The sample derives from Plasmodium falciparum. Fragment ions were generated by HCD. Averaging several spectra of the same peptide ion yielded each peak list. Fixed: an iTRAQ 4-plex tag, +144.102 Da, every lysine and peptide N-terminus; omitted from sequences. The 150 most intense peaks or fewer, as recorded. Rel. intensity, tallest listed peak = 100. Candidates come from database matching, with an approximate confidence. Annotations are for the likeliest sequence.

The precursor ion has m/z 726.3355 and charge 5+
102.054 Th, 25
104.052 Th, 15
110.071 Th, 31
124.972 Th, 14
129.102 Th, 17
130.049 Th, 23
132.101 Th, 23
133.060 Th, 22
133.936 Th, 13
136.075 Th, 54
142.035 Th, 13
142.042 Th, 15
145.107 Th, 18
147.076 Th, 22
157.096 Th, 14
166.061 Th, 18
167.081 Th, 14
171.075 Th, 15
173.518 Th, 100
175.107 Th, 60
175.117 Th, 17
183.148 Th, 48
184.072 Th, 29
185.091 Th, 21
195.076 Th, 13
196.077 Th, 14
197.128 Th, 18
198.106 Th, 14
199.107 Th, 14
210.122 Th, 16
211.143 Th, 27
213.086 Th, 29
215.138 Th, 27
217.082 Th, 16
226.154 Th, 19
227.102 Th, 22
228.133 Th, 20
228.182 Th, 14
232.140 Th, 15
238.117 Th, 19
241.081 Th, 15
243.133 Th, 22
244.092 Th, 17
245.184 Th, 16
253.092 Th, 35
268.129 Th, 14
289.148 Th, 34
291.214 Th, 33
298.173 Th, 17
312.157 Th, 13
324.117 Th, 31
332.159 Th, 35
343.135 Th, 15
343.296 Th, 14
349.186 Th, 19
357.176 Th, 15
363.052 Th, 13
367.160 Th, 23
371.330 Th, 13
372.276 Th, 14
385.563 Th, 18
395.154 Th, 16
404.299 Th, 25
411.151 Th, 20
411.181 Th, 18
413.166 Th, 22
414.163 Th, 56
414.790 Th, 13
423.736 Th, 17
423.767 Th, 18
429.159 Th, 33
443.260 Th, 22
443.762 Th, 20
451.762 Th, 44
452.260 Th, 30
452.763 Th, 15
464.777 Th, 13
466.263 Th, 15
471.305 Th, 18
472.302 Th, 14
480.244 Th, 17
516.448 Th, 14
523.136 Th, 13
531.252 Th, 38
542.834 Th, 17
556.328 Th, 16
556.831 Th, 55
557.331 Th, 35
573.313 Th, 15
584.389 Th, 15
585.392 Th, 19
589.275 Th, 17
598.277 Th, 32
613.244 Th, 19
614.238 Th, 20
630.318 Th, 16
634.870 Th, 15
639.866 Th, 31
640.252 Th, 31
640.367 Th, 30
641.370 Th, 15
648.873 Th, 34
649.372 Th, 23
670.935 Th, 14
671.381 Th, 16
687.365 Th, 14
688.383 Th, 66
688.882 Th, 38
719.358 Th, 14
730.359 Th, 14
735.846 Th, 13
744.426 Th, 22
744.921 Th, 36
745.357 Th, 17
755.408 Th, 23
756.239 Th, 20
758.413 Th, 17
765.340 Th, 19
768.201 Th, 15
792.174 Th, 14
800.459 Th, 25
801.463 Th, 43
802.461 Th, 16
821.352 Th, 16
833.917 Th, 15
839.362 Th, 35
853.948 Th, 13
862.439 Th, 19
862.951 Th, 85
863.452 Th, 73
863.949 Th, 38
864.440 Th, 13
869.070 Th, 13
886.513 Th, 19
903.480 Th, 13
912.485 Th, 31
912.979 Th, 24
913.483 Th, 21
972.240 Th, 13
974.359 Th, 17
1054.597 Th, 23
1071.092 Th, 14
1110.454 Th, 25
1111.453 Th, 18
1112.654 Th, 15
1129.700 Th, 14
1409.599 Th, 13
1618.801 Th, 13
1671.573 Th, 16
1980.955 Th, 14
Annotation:
m/z 862.951: b14++
m/z 863.452: b14++ isotope
m/z 688.383: b11-H2O++
m/z 556.831: b8++
m/z 451.762: b6++
m/z 688.882: b11-H2O++ isotope
m/z 531.252: b4
m/z 863.949: b14++ 2nd isotope
m/z 557.331: b8++ isotope
m/z 648.873: b10++
m/z 429.159: int(PDTD)
m/z 639.866: b10-H2O++
m/z 912.485: b15++
m/z 640.367: b10-H2O++ isotope
m/z 452.260: b6++ isotope
m/z 102.054: imm. E
m/z 912.979: b15++ isotope
m/z 649.372: b10++ isotope
m/z 130.049: y1-NH3
m/z 147.076: y1
m/z 913.483: b15++ 2nd isotope
m/z 756.239: y6
m/z 613.244: int(PSPDTD)
m/z 145.107: tag ion
m/z 244.092: y2-H2O
m/z 298.173: int(LPS)
m/z 671.381: int(PSDVK)
m/z 630.318: b5
m/z 357.176: int(IEN)
m/z 452.763: b6++ 2nd isotope
m/z 232.140: b1
m/z 1112.654: b8
m/z 864.440: b14++ 3rd isotope
m/z 903.480: b15-H2O++
m/z 853.948: b14-H2O++
m/z 312.157: int(DVP)
First choice: SPSDVKPLPSPDTDVPLS(ph)SVEIENPETS(ph)DQ
Match confidence: speculative, 20%
Other possibilities: SPSDVKPLPSPDTDVPLSS(ph)VEIENPETS(ph)DQ - speculative, 20%; SPSDVKPLPSPDTDVPLS(ph)SVEIENPET(ph)SDQ - speculative, 15%; SPSDVKPLPSPDTDVPLSS(ph)VEIENPET(ph)SDQ - speculative, 15%